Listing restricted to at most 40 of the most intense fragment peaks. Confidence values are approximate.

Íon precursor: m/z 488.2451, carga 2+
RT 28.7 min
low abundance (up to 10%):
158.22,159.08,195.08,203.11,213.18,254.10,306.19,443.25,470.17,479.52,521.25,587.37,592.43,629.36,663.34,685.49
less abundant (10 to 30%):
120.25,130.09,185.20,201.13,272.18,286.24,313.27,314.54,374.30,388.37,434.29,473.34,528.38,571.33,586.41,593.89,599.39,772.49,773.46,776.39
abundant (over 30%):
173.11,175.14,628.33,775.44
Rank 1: SLFGHQMR [firm]
PTMs: none
Elemental formula: C42H66N14O11S
Monoisotopic mass: 974.4756 Da
Cleavages seen: 6 of 7
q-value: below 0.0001
From protein: Thymidylate synthase (thyA, A0QVR9)
Organism: Mycolicibacterium smegmatis
Precursor neutral mass: 974.476 Da
Identified fragments: a2 at 173.11, y6 at 775.44, y5 at 628.33, y1 at 175.14, y4++ at 286.24, b2 at 201.13, y6++ at 388.37, y6 isotope at 776.39, imm(F) at 120.25, y3 at 434.29, y4 at 571.33, precursor-H2O++ at 479.52, y2 at 306.19, y5 isotope at 629.36, y1-NH3 at 158.22

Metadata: Sample: Mycolicibacterium smegmatis. Recorded for this sample: material: whole cells; medium: Middlebrook 7H9; time: mid-exponential phase (OD600 0.8); genotype: wild type. Peptides were produced with trypsin as the protease. MS/MS acquired on Orbitrap Fusion. The fragment scans are low resolution (about ±0.5 m/z).